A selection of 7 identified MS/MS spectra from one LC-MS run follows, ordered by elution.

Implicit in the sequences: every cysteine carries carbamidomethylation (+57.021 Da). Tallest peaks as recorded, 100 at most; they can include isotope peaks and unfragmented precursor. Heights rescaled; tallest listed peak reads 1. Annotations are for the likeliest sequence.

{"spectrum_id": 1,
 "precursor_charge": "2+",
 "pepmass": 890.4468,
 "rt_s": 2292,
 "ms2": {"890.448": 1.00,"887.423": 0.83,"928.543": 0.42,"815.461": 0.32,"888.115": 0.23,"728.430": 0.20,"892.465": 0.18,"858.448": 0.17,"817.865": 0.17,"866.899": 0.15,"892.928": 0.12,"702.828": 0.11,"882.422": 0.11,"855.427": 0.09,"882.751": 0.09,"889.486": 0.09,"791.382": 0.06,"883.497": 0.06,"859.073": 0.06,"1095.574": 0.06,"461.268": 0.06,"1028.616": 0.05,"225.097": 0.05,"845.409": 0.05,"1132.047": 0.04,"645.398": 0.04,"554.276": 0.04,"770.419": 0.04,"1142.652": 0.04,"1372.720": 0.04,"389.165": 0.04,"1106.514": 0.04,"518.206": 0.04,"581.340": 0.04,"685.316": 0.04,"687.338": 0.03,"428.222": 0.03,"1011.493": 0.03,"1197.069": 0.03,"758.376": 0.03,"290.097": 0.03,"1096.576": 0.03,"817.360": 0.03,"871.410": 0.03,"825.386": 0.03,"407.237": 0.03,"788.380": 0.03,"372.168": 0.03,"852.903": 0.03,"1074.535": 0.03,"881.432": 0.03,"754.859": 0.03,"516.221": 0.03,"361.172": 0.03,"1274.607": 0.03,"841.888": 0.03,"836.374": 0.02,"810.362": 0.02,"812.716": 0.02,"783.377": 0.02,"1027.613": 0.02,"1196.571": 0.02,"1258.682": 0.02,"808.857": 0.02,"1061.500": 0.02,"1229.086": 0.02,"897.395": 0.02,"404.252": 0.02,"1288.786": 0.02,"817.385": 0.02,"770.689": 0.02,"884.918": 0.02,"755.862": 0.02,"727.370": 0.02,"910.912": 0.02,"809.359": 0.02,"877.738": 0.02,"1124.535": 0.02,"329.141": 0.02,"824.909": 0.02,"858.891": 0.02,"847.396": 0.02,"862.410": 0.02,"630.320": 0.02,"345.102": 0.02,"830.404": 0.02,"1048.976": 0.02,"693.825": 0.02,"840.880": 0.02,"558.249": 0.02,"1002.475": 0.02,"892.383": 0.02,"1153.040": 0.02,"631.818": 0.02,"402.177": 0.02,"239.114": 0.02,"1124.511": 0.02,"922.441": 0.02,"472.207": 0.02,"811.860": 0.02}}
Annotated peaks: y7 (770.419); y8 (883.497); y10 (1095.574); y12^2 (687.338); y14^2 (791.382); b4 (407.237); b5 (554.276); b6 (685.316); b8 (897.395); precursor-CH4SO^2 (858.448); precursor-H2O^2 (881.432); precursor^2 (890.448); y10 M+1 (1096.576)
Proposed peptide: VVAHM(ox)MPDLPNVGVER
Est. probability: 85%
Modified residues: oxidation on M5 | Chemical formula: C76H126N22O23S2 | Theoretical neutral mass: 1778.8808 Da | Matched intensity: 24% | Bonds covered: 6 of 15 | Neutral mass: 1778.879 Da

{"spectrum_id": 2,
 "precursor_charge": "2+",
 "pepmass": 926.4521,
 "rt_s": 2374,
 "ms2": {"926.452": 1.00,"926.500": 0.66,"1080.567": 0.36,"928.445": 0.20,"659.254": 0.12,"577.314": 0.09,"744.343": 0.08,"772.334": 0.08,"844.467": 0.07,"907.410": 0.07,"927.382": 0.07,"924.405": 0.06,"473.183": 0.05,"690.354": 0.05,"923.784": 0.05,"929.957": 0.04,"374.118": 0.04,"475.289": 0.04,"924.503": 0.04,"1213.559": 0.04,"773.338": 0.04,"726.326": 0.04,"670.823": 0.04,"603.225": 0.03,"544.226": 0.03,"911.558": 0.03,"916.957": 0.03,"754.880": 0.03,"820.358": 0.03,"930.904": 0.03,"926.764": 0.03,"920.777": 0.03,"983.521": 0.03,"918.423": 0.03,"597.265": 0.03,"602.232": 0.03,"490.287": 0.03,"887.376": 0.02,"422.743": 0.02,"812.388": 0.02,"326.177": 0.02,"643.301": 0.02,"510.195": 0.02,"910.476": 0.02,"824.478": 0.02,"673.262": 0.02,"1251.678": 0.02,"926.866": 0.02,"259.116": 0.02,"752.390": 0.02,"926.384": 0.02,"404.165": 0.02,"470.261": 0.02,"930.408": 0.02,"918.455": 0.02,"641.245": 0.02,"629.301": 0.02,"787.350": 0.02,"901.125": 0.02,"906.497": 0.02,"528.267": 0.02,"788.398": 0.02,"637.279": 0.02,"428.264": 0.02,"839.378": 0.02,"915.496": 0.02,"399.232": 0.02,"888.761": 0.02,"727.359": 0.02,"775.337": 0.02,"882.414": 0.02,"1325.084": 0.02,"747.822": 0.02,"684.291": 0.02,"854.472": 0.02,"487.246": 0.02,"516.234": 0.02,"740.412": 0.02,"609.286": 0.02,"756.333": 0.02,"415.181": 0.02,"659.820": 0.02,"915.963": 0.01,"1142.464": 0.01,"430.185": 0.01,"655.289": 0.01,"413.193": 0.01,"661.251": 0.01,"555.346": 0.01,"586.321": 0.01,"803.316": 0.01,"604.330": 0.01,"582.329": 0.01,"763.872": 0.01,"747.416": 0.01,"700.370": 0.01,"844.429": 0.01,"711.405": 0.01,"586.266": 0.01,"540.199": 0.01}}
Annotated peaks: y4 (475.289); y5 (604.330); y7 (854.472); y8 (983.521); y9 (1080.567); y12^2 (690.354); y13^2 (754.880); y14^2 (812.388); b4 (473.183); b5 (602.232); b6 (659.254); b7 (772.334); y5-H2O (586.321); b6-H2O (641.245); a7 (744.343); precursor^2 (926.452); internal EDE (374.118); b7 M+1 (773.338)
Proposed peptide: VEDEEGIPEHLESLQK
Est. probability: 99%
Modified residues: none | Chemical formula: C79H126N20O31 | Theoretical neutral mass: 1850.8898 Da | Matched intensity: 42% | Bonds covered: 10 of 15 | Neutral mass: 1850.890 Da

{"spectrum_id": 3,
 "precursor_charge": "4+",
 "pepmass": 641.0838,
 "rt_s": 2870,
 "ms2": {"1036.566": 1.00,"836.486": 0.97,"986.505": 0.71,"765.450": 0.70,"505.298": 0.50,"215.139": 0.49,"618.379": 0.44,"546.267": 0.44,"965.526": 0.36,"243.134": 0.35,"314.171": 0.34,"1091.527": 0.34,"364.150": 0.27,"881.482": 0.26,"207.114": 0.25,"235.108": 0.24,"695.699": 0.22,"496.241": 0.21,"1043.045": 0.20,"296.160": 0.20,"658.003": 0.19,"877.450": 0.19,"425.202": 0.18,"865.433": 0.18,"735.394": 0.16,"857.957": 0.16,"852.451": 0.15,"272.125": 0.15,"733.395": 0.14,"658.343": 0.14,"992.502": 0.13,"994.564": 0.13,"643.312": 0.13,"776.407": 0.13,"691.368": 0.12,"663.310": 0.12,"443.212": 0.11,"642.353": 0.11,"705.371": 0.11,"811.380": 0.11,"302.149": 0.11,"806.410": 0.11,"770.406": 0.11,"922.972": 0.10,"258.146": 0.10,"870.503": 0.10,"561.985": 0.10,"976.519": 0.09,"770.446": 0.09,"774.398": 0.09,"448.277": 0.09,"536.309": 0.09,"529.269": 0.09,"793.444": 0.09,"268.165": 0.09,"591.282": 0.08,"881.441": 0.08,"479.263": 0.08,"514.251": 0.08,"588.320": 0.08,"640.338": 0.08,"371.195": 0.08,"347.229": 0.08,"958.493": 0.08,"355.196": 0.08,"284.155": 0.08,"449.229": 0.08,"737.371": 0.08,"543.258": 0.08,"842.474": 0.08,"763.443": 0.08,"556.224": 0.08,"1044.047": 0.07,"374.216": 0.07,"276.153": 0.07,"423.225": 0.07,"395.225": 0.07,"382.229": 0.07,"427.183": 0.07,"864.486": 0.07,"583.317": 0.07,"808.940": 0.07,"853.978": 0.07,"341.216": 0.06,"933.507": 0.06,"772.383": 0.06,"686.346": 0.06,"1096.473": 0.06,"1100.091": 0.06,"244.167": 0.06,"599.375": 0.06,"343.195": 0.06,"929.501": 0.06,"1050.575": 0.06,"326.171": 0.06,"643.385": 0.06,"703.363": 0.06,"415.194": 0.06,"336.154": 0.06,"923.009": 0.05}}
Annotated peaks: y2 (276.153); y3 (423.225); y4 (536.309); y7 (865.433); y9 (1091.527); y9^2 (546.267); y13^2 (793.444); y14^2 (857.957); y17^2 (986.505); y17^3 (658.003); y18^2 (1043.045); y18^3 (695.699); y19^3 (733.395); y20^3 (776.407); b2 (235.108); b3 (364.150); y2-H2O (258.146); a2 (207.114); a3 (336.154); internal KPE (355.196); internal LGAE (371.195); internal EER (415.194); internal PEEA (427.183); internal PEEAE (556.224); y17^3 M+1 (658.343)
Proposed peptide: YAELLGAEERPLKPEEAELFEK
Est. probability: 99%
Modified residues: none | Chemical formula: C116H181N27O38 | Theoretical neutral mass: 2560.3061 Da | Matched intensity: 28% | Bonds covered: 11 of 21 | Neutral mass: 2560.306 Da
Further peaks fit a co-eluting peptide: EIAEAFLGTTVK (2+, m/z 639.85): b2 (243.134); b3 (314.171); y3 (347.229); b4 (443.212); y4 (448.277); y5 (505.298); b5 (514.251); y6 (618.379); y7 (765.450); b7 (774.398); y8 (836.486); y9 (965.526); y10 (1036.566)

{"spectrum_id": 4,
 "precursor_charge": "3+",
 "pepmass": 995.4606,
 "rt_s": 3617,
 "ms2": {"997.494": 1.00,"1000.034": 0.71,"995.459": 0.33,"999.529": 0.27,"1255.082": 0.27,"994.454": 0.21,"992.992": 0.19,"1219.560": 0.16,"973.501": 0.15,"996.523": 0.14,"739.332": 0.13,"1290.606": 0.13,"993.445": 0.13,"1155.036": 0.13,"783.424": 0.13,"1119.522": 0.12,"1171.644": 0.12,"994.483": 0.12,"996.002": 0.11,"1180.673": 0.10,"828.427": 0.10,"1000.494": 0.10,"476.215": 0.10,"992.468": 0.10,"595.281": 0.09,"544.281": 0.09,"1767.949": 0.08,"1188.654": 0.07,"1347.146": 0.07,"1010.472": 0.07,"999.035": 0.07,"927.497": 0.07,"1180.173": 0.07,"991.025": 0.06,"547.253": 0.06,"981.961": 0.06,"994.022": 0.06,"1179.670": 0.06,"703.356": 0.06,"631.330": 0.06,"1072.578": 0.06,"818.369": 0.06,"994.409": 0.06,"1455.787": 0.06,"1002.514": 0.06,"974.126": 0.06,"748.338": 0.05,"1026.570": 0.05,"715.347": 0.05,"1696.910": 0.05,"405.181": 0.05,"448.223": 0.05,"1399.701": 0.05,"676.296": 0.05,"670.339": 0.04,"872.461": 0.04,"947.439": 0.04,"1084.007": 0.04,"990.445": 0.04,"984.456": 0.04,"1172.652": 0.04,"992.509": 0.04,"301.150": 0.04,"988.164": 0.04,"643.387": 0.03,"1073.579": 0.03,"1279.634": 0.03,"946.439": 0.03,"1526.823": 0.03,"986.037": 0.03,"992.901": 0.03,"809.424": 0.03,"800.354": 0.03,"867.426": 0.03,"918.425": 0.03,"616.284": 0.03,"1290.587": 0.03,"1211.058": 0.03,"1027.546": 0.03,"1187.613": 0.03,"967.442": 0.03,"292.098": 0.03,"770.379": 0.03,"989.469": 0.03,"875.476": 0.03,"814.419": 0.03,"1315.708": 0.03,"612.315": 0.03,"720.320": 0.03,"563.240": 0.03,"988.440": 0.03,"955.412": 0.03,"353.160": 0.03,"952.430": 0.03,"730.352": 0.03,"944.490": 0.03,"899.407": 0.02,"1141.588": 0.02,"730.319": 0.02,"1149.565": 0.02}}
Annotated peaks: y5 (703.356); y15^2 (946.439); y16^2 (981.961); y17^2 (1010.472); y18^2 (1084.007); y19^2 (1119.522); y20^2 (1155.036); y21^2 (1219.560); y22^2 (1255.082); y23^2 (1290.606); y24^2 (1347.146); b3 (292.098); b4 (405.181); b5 (476.215); b6 (547.253); b7 (676.296); b9 (818.369); b19^2 (952.430); y12-NH3^2 (748.338); y21-NH3^2 (1211.058); b9-H2O (800.354); b10-H2O (947.439); a5 (448.223); precursor-CH4SO^3 (974.126); precursor-H2O^3 (989.469); precursor^3 (995.459)
Proposed peptide: SGM(ox)LAAEAAFGALHEGLNM(ox)NTYWDNLR
Est. probability: 90%
Modified residues: oxidation on M3 and oxidation on M19 | Chemical formula: C129H194N36O42S2 | Theoretical neutral mass: 2983.3593 Da | Matched intensity: 26% | Bonds covered: 12 of 26 | Neutral mass: 2983.360 Da

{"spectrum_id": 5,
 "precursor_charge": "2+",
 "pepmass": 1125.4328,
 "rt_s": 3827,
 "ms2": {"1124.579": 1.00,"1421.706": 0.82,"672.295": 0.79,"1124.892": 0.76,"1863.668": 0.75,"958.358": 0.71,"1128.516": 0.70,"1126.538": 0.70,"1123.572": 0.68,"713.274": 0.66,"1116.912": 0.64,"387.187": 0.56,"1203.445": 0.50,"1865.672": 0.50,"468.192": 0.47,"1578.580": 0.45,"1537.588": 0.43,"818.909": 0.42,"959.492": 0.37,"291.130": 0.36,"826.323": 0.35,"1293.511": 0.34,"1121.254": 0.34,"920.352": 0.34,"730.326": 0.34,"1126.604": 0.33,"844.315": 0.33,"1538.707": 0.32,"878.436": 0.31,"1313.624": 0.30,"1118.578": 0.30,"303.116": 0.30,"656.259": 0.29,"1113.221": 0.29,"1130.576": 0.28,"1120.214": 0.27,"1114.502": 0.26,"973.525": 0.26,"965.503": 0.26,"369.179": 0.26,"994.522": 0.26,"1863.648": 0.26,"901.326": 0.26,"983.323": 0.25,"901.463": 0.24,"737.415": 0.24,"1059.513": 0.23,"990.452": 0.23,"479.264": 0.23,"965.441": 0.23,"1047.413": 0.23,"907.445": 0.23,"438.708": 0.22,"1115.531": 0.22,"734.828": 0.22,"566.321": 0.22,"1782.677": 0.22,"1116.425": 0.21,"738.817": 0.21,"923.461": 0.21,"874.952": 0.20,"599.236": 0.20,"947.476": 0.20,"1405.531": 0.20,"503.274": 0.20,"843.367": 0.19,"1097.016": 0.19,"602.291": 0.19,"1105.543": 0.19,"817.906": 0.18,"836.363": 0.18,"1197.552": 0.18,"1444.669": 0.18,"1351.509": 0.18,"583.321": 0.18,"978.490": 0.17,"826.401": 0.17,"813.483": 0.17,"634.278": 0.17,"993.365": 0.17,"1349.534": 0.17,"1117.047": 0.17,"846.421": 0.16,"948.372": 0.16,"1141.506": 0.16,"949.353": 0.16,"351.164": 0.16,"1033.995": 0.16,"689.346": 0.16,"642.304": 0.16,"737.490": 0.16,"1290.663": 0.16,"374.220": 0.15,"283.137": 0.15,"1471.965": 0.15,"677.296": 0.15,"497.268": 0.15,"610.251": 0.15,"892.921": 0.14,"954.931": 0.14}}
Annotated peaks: y5 (468.192); y6 (599.236); y7 (656.259); y8 (713.274); y9 (844.315); y10 (901.326); y11 (958.358); y14 (1203.445); y19 (1578.580); y22 (1863.668); b4 (387.187); b7 (672.295); b10 (843.367); b12 (1047.413); b16 (1349.534); b18 (1537.588); b21 (1782.677); b4-H2O (369.179); precursor-H2O^2 (1116.425); precursor-NH3^2 (1116.912)
Proposed peptide: EVASPGMGGGGM(ox)GGMGGMGGMGGMGF
Est. probability: 85%
Modified residues: oxidation on M12 | Chemical formula: C88H140N26O31S6 | Theoretical neutral mass: 2248.8502 Da | Matched intensity: 28% | Bonds covered: 11 of 25 | Neutral mass: 2248.851 Da

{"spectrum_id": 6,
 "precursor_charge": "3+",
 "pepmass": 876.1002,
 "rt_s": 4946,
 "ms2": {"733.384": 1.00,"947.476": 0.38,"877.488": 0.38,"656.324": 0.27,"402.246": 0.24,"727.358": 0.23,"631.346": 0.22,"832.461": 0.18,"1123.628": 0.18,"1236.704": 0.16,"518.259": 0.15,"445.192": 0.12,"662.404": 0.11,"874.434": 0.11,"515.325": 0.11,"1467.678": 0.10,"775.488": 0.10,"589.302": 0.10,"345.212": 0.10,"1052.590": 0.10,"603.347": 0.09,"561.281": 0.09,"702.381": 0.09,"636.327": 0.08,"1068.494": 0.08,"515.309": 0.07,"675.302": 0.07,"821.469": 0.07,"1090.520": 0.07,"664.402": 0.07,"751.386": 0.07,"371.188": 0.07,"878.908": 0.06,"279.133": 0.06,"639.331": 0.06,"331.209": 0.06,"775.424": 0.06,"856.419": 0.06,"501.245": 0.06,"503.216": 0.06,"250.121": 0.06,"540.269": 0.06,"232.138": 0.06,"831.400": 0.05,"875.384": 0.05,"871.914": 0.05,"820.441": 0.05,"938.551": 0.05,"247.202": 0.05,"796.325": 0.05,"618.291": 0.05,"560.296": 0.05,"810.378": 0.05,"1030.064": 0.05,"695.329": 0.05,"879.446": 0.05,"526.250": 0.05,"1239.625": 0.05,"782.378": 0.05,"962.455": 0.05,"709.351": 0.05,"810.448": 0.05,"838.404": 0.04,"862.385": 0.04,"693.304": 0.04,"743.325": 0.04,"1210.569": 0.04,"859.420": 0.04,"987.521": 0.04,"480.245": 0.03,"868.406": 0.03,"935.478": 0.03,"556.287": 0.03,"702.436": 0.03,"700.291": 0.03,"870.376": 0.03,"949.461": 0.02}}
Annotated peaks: y6 (636.327); y7 (733.384); y8 (832.461); y9 (947.476); b7 (656.324); b8 (727.358); b9 (874.434); b11 (1090.520); y16-NH3^2 (868.406); b8-H2O (709.351); b9-H2O (856.419); internal SELD (445.192)
Proposed peptide: ADSPTLAAFSEFISELDVPSSSSIR
Est. probability: 90%
Modified residues: none | Chemical formula: C115H180N28O42 | Theoretical neutral mass: 2625.2810 Da | Matched intensity: 35% | Bonds covered: 8 of 24 | Neutral mass: 2625.279 Da

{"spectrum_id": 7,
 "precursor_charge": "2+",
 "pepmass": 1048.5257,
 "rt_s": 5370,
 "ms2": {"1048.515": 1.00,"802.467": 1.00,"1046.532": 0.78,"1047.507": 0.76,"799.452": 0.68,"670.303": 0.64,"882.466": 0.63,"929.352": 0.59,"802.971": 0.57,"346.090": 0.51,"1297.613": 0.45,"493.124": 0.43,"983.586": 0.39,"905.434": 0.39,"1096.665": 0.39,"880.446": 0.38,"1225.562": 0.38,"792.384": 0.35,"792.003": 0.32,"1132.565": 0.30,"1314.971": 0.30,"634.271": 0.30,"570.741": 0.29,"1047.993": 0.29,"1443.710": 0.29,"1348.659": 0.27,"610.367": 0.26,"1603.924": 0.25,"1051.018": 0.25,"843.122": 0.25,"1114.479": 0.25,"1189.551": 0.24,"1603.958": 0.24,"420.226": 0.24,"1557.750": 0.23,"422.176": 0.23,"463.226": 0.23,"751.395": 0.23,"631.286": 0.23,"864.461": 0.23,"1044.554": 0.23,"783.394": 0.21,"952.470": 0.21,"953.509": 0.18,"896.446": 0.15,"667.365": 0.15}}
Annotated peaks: y7 (799.452); y9 (983.586); y10 (1096.665); y15 (1603.924); y15^2 (802.467); b3 (346.090); b4 (493.124); b8 (929.352); b12 (1297.613); y15^2 M+1 (802.971)
Proposed peptide: DDDM(ox)PPIEAILAPLEAELK
Est. probability: 90%
Modified residues: oxidation on M4 | Chemical formula: C92H150N20O33S | Theoretical neutral mass: 2095.0395 Da | Matched intensity: 31% | Bonds covered: 6 of 18 | Neutral mass: 2095.037 Da

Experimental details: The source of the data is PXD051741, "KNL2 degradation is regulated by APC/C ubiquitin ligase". The sample under study is from Arabidopsis thaliana. The sample was digested using trypsin. Spectra from maXis.